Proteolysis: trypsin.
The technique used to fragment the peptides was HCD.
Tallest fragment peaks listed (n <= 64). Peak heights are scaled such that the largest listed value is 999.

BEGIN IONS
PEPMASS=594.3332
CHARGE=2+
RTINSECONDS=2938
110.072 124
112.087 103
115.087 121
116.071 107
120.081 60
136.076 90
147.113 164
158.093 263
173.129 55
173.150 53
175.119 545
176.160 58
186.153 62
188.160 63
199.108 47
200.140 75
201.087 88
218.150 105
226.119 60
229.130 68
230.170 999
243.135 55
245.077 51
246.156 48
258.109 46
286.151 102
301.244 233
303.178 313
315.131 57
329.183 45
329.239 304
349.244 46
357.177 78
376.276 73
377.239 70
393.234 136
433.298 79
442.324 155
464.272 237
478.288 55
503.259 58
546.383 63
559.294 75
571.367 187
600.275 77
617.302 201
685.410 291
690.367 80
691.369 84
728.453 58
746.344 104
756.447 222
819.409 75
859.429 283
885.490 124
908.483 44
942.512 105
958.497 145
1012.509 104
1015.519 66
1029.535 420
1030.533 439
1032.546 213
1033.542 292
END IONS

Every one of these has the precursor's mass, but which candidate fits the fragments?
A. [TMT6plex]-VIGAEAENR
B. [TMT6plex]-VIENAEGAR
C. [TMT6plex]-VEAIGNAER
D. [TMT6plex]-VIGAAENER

Option B.

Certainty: 0.99
Fragment assignments:
imm. R-NH3: 112.087
y1-NH3: 158.093
y1: 175.119
y2-NH3: 229.130
tag ion: 230.170
y2: 246.156
internal-AEG: 258.109
y3-NH3: 286.151
a1: 301.244
y3: 303.178
internal-ENA: 315.131
b1: 329.239
internal-IEN: 357.177
b2: 442.324
y5: 503.259
b3: 571.367
y6-NH3: 600.275
y6: 617.302
b4: 685.410
a5: 728.453
y7: 746.344
b5: 756.447
y8: 859.429
b6: 885.490
b7: 942.512